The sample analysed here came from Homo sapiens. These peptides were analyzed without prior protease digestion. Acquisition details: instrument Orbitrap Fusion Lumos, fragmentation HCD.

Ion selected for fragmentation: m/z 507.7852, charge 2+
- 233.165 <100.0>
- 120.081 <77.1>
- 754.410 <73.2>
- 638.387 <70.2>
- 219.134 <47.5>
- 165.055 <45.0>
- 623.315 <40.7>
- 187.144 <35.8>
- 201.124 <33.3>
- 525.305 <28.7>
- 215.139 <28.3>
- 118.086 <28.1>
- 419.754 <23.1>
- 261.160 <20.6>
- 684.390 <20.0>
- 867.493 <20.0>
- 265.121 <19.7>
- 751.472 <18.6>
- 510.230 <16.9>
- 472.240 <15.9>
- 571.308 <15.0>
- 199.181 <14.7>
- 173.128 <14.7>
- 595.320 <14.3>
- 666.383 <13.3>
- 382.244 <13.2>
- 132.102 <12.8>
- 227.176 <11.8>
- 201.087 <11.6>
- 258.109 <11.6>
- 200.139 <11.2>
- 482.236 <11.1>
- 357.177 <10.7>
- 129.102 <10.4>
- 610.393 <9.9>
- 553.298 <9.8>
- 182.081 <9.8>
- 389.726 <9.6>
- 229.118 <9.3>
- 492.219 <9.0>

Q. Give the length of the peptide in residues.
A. Peptide length = 9 residues.

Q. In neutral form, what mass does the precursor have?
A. Taking the proton mass 1.00728 off the m/z and then multiplying by 2 gives 1013.556 Da.

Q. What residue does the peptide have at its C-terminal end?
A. Leucine or isoleucine (L/I)

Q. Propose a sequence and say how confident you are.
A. FLGDLSHLL
Assignment confidence: 0.98
Other candidates: -

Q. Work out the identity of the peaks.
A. 132.102: y1, 382.244: y3, 754.410: y7, 867.493: y8, 261.160: b2, 227.176: y2-18, 233.165: a2, 120.081: imm F

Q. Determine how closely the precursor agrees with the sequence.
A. Using the theoretical m/z of 507.7846, one obtains an error of +1.2 ppm.

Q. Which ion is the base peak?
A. The signal at m/z 233.165 is annotated a2: the first 2 residues (FL), charge 1+, minus CO.

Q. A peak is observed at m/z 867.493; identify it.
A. The peak at m/z 867.493 is the ion y8, which here means the last 8 residues (LGDLSHLL), charge 1+.

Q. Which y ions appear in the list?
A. y1, y3, y7 and y8.